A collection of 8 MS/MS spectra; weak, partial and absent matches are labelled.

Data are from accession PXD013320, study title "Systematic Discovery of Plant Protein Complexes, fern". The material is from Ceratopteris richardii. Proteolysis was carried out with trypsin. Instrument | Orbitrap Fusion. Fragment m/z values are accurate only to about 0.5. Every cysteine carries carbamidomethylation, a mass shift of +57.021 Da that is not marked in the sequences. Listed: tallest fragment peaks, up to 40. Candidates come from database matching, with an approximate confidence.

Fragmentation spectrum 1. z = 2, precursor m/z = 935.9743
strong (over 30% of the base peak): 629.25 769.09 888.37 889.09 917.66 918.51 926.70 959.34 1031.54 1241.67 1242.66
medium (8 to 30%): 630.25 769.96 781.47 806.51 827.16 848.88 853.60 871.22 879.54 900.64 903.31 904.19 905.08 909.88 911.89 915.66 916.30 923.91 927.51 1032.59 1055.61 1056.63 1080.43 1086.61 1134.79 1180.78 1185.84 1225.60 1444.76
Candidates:
1) ERVEDGIFGTSGGIGFTK with an M+1 precursor (prob. 25%)
Annotated peaks:
| m/z | ion |
|---|---|
| 629.25 | b5 |
| 630.25 | b5 isotope |
| 781.47 | b7-H2O |
| 871.22 | y17^2+ |
| 926.70 | parent-H2O^2+ |
| 1086.61 | b10-H2O |
| 1241.67 | y13 |
| 1242.66 | y13 isotope |

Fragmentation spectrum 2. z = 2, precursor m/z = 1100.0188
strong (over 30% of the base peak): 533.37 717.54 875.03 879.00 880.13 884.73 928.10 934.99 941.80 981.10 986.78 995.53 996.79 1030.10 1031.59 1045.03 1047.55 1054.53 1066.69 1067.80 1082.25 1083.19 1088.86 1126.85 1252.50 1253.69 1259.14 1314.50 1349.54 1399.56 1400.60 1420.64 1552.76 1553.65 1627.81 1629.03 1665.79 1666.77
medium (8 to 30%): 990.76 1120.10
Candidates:
1) AEELQDIM(ox)EQDYAIGSTIR with an M+1 precursor (prob. 99%)
Molecular formula: C92H148N24O36S
Annotated peaks:
| m/z | ion |
|---|---|
| 533.37 | y5 |
| 717.54 | y7 |
| 934.99 | y16^2+ |
| 990.76 | y17-H2O^2+ |
| 995.53 | y9 |
| 1252.50 | y11 |
| 1253.69 | y11 isotope |
| 1399.56 | y12 |
| 1400.60 | y12 isotope |
| 1552.76 | b13 |
| 1553.65 | b13 isotope |
| 1627.81 | y14 |
| 1665.79 | b14 |
| 1666.77 | b14 isotope |

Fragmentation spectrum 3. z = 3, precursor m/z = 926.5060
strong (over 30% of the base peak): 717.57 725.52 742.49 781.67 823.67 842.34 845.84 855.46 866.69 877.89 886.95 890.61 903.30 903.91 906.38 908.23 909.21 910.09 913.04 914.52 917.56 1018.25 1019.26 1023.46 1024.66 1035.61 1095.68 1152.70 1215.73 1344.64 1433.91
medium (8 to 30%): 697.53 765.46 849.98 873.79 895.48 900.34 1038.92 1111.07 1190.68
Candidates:
1) VPAAHNPVTQTVQPIEAPAIPLDELR with an M+1 precursor (prob. 60%)
Annotated peaks:
| m/z | ion |
|---|---|
| 717.57 | y13^2+ |
| 742.49 | y6 |
| 781.67 | y14^2+ |
| 842.34 | b16^2+ |
| 855.46 | y7 |
| 877.89 | b17^2+ |
| 1018.25 | b20^2+ |
| 1215.73 | b12 |
| 1433.91 | y13 |

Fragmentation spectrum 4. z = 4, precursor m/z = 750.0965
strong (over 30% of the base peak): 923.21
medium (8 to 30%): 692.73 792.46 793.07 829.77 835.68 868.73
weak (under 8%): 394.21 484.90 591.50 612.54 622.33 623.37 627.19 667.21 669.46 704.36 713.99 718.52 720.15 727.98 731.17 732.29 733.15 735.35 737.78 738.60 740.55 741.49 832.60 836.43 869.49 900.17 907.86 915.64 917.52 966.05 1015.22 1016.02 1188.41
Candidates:
1) TEYVEPLTQEQEHESLDIPDHTEEK with an M+1 precursor (prob. 90%)
Molecular formula: C128H194N32O51
Annotated peaks:
| m/z | ion |
|---|---|
| 394.21 | b3 |
| 484.90 | y8^2+ |
| 622.33 | b5 |
| 792.46 | y20^3+ |
| 793.07 | b13^2+ |
| 829.77 | y21-H2O^3+ or y21-NH3^3+ |
| 832.60 | b7 |
| 835.68 | y21^3+ |
| 868.73 | y22^3+ |
| 923.21 | y23^3+ |
| 1015.22 | b17^2+ |

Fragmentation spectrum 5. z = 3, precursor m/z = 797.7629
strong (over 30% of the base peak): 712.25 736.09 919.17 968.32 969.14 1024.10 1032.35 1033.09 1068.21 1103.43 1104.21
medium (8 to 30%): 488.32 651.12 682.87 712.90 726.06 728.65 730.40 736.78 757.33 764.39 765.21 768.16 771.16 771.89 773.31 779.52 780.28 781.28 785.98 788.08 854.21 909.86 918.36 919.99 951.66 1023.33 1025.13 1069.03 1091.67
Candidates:
1) ALAAQVEQEHLHQGLIYPPFK with an M+2 precursor (prob. 90%)
2) ALAAQVEQEHLHQ(deam)GLIYPPFK with an M+1 precursor (prob. 5%)
The 1 Da shift has two readings: isotope or deamidation.
Molecular formula: C111H169N29O30
Annotated peaks (top candidate):
| m/z | ion |
|---|---|
| 488.32 | y4 |
| 712.25 | y18^3+ |
| 728.65 | b13^2+ |
| 736.09 | y19^3+ |
| 757.33 | b14^2+ |
| 764.39 | y6 |
| 854.21 | y14^2+ |
| 918.36 | y15^2+ |
| 951.66 | b17^2+ |
| 968.32 | y16^2+ |
| 1032.35 | y17^2+ |
| 1103.43 | y19^2+ |

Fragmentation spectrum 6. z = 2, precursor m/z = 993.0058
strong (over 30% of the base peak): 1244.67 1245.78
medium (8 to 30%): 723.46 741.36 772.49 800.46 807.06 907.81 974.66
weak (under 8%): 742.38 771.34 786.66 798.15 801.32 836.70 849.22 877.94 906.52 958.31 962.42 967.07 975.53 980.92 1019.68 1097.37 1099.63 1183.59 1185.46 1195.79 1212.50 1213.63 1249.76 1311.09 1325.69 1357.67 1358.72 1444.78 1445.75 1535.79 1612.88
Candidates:
1) AVSDPASLPQIDLEVSESK (prob. 90%)
Molecular formula: C85H141N21O33
Annotated peaks:
| m/z | ion |
|---|---|
| 723.46 | b8-H2O |
| 741.36 | b8 |
| 742.38 | b8 isotope |
| 807.06 | y15^2+ |
| 906.52 | y8 |
| 907.81 | y17^2+ |
| 1019.68 | y9 |
| 1244.67 | y11 |
| 1245.78 | y11 isotope |
| 1357.67 | y12 |
| 1358.72 | y12 isotope |
| 1444.78 | y13 |
| 1445.75 | y13 isotope |
| 1535.79 | b15 |
| 1612.88 | y15 |

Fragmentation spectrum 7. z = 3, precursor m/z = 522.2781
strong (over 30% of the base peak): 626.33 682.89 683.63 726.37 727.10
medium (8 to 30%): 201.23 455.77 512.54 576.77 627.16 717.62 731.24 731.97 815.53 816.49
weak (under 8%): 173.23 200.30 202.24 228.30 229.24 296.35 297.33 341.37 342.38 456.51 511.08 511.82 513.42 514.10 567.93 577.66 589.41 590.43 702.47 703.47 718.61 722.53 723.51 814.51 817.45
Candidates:
1) ISLVEYHALN(deam)NYK (prob. 35%)
2) ISLVEYHALNN(deam)YK (prob. 30%)
3) ISLVEYHALNNYK with an M+1 precursor (prob. 25%)
The 1 Da shift has two readings: isotope or deamidation.
Annotated peaks (top candidate):
| m/z | ion |
|---|---|
| 173.23 | a2 |
| 201.23 | b2 |
| 455.77 | y11^3+ |
| 512.54 | y8^2+ |
| 567.93 | y9-H2O^2+ |
| 576.77 | y9^2+ |
| 626.33 | y10^2+ |
| 682.89 | y11^2+ |
| 717.62 | y12-H2O^2+ |
| 726.37 | y12^2+ |

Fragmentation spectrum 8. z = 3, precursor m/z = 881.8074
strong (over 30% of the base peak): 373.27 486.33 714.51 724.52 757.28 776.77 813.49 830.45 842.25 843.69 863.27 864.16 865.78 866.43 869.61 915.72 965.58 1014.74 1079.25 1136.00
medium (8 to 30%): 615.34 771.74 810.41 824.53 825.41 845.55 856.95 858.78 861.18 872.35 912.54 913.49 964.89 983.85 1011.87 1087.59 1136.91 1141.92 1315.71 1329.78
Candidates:
1) SALQNAASVAGM(ox)VLTTQAVVVEIPEK with an M+1 precursor (prob. 90%)
Molecular formula: C114H196N30O39S
Annotated peaks:
| m/z | ion |
|---|---|
| 373.27 | y3 |
| 486.33 | y4 |
| 615.34 | y5 |
| 714.51 | y6 |
| 813.49 | y7 |
| 824.53 | b9-H2O |
| 825.41 | b9-NH3 |
| 830.45 | b17^2+ |
| 865.78 | y16^2+ |
| 866.43 | b18^2+ |
| 912.54 | y8 |
| 913.49 | b10 |
| 915.72 | b19^2+ |
| 964.89 | b20^2+ |
| 1014.74 | b21^2+ |
| 1079.25 | b22^2+ |
| 1136.00 | b23^2+ |
| 1329.78 | b14 |